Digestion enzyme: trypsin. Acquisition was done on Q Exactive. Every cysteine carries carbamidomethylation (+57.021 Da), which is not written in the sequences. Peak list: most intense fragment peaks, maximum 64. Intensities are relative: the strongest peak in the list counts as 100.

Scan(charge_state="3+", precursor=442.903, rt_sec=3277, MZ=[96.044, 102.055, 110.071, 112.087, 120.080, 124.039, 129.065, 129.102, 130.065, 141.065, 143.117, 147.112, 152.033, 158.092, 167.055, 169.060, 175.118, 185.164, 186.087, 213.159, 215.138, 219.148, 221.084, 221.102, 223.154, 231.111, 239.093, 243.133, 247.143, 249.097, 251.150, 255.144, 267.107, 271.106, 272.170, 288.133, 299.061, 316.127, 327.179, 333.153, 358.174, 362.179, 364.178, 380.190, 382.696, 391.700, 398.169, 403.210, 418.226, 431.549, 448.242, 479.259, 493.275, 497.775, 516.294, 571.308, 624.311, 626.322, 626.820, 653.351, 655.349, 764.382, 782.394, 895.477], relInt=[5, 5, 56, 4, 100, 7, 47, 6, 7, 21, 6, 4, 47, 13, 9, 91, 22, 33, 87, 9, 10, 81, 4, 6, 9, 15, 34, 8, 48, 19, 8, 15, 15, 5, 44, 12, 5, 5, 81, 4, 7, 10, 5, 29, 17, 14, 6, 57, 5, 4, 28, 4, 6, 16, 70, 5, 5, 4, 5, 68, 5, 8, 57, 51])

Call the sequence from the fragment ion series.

Precursor at m/z 442.903 and 3+, hence neutral mass 1325.687 Da.

y ions: C-terminus first, starting mass water plus a proton (19.018):
y1 175.118: +156.100 = R
y2 272.170: +97.052 = P
y3 403.210: +131.040 = M
y4 516.294: +113.084 = L/I
y5 653.351: +137.057 = H
y6 782.394: +129.043 = E
y7 895.477: +113.083 = L/I
From the last y ion to the intact peptide (MH+): 431.22 = residues left unassigned

The b series is read from the N-terminus and starts from a proton (1.007):
b2 186.087: +185.080 = a mass that would fit A + N, or G + Q
b3 333.153: +147.066 = F

Between the cleavages of b 333.153 and y 895.477, by the precursor mass: 99.07 = V

Putting the steps together: <gap 185.080>FVLEHLMPR. This is not a full sequence. Each L may be isoleucine.

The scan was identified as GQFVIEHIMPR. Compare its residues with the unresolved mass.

The gap of 185.080 is GQ, calculated 185.080.
Total: 1325.691 Da calculated, 1325.687 Da from the precursor.

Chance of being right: 0.99
Annotation: Imm-E = 102.055 | Imm-H = 110.071 | Imm-R-NH3 = 112.087 | Imm-F = 120.080 | a2 = 158.092 | b2-NH3 = 169.060 | y1 = 175.118 | int VI-CO = 185.164 | b2 = 186.087 | int VI = 213.159 | int IE-CO = 215.138 | int FV-CO = 219.148 | int HI-CO = 223.154 | int IE = 243.133 | int FV = 247.143 | int EH-H2O = 249.097 | int HI = 251.150 | y2-NH3 = 255.144 | int EH = 267.107 | y2 = 272.170 | b3-NH3 = 316.127 | y5++ = 327.179 | b3 = 333.153 | int IEH-H2O = 362.179 | int IEH = 380.190 | y6-H2O++ = 382.696 | y6++ = 391.700 | y3 = 403.210 | y7++ = 448.242 | int VIEH = 479.259 | int IEHI = 493.275 | y8++ = 497.775 | y4 = 516.294 | y9++ = 571.308 | y10-NH3++ = 626.820 | y5 = 653.351 | y6-H2O = 764.382 | y6 = 782.394 | y7 = 895.477